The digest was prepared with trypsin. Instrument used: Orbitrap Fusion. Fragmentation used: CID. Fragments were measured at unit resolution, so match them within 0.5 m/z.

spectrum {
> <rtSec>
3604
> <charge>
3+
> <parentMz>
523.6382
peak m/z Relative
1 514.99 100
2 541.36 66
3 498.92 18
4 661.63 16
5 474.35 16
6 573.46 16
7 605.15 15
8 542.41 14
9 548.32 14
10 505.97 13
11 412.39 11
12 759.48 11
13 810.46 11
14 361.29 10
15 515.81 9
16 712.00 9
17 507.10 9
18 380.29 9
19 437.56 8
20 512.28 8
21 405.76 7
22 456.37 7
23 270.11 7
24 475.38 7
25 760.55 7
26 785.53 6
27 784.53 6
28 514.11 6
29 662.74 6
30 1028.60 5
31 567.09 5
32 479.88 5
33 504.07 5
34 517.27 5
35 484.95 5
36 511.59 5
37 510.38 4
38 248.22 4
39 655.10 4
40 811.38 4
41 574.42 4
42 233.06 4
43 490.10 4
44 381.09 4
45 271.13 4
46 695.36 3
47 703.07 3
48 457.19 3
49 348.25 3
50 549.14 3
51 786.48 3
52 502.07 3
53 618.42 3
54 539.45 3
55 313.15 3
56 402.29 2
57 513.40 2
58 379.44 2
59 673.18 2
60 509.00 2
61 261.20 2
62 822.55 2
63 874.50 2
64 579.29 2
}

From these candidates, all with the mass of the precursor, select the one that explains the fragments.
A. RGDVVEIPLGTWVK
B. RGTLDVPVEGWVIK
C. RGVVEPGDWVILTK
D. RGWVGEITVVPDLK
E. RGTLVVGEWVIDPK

RGVVEPGDWVILTK, candidate C. Number of matched b and y ions: 5 for A, 4 for B, 24 for C, 5 for D and 3 for E.

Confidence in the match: almost certain, 99%
Explained peaks:
* 248.22 = y2
* 313.15 = b3
* 348.25 = b7 2+
* 361.29 = y3
* 380.29 = y6 2+
* 405.76 = b8 2+
* 412.39 = b4
* 437.56 = y7 2+
* 456.37 = y4-H2O
* 474.35 = y4
* 475.38 = y4 13C
* 498.92 = b9 2+
* 505.97 = y9-H2O 2+
* 514.99 = y9 2+
* 541.36 = b5
* 542.41 = b5 13C
* 548.32 = b10 2+
* 573.46 = y5
* 574.42 = y5 13C
* 605.15 = b11 2+
* 661.63 = b12 2+
* 695.36 = b7
* 712.00 = b13 2+
* 759.48 = y6
* 760.55 = y6 13C
* 810.46 = b8
* 811.38 = b8 13C
* 874.50 = y7
* 1028.60 = y9